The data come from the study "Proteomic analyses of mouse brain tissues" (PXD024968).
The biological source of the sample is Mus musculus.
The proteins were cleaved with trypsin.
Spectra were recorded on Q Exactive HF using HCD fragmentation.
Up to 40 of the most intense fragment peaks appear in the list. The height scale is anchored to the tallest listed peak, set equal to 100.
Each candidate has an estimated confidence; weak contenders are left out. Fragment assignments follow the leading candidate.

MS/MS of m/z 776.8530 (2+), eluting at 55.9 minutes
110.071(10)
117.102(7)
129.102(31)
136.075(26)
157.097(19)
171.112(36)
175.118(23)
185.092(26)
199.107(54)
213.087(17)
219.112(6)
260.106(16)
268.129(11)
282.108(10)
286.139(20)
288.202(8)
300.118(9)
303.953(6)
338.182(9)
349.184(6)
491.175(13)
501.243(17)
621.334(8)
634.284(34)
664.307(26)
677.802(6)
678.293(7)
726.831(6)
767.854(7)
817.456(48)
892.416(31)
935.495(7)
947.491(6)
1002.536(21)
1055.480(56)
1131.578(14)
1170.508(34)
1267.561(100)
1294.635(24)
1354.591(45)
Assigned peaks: 175.118 (y1), 338.182 (y2), 501.243 (y3), 664.307 (y4), 892.416 (y6), 1055.480 (y7), 1170.508 (y8), 1267.561 (y9), 634.284 (y9 2+), 1354.591 (y10), 677.802 (y10 2+), 199.107 (b2), 286.139 (b3), 268.129 (b3-H2O), 171.112 (a2), 157.097 (internal PS-CO), 185.092 (internal PS), 213.087 (internal PD), 282.108 (internal SPD-H2O), 300.118 (internal SPD), 491.175 (internal PDYD), 136.075 (immonium Y)
Putative IDs:
  TPSPDYDLYYYR [0.99]
Modifications: none | Precursor mass error: +2.1 ppm | Matched intensity: 72% | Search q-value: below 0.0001 | From protein: Titin (Ttn, A2ASS6) | Residues: 33859-33870 | Measured neutral mass: 1551.691 Da
Probably co-isolated: VC(+57.02)YEGQPVGEFIR/2 at m/z 777.37, with 260.106 (b2), 288.202 (y2), 621.334 (y5), 817.456 (y7), 1002.536 (y9), 1131.578 (y10), 1294.635 (y11)